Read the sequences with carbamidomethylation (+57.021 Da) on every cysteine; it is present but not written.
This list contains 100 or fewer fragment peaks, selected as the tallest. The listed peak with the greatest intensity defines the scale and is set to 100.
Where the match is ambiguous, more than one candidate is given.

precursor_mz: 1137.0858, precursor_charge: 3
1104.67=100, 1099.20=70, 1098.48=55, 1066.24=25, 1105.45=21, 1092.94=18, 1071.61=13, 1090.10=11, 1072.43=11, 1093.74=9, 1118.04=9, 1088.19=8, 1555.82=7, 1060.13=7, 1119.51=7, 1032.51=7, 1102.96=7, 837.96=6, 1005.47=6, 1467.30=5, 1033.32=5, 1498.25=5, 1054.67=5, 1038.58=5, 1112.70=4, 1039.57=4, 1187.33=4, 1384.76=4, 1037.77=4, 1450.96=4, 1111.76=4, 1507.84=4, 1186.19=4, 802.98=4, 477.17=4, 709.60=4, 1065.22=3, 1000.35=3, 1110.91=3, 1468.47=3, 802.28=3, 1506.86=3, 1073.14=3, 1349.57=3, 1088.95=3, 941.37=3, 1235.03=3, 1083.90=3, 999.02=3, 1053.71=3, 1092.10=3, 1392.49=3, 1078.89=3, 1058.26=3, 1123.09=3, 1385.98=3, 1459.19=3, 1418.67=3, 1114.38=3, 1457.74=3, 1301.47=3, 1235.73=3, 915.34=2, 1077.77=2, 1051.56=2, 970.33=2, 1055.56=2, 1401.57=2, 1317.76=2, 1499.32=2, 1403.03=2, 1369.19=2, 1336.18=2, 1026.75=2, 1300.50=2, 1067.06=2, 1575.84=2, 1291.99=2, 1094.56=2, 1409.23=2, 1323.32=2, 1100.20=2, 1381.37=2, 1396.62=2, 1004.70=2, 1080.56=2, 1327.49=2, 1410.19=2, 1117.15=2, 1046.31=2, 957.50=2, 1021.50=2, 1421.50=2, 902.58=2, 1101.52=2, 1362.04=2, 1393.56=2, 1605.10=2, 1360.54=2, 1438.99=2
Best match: TPTPLMANDS[+79.9663]TETS[+79.9663]EAGEEEEDHEGDSENK - less likely, 30%; or TPTPLMANDS[+79.9663]T[+79.9663]ETSEAGEEEEDHEGDSENK - less likely, 20%; or TPTPLMANDS[+79.9663]TET[+79.9663]SEAGEEEEDHEGDSENK - less likely, 20%; or TPTPLMANDST[+79.9663]ETS[+79.9663]EAGEEEEDHEGDSENK - less likely, 10%; or other - less likely, 20%
The fragments leave the site open.
Fragment annotation, taking the likeliest candidate:
477.17,y4
837.96,y15^2
915.34,y8
941.37,b9
1104.67,parent-H3PO4^3
1235.03,y21^2
1300.50,y23-H3PO4^2
1349.57,y23^2

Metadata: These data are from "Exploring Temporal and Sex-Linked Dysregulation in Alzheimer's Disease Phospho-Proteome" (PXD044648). Organism: Mus musculus. Experimental condition: material: hippocampus; time: 9 months of age; extract: TiO2-enriched phosphopeptides. Digestion protease: trypsin. The measurements used LTQ Orbitrap Elite as the mass spectrometer and CID for fragmentation. Fragment m/z values are accurate only to about 0.5.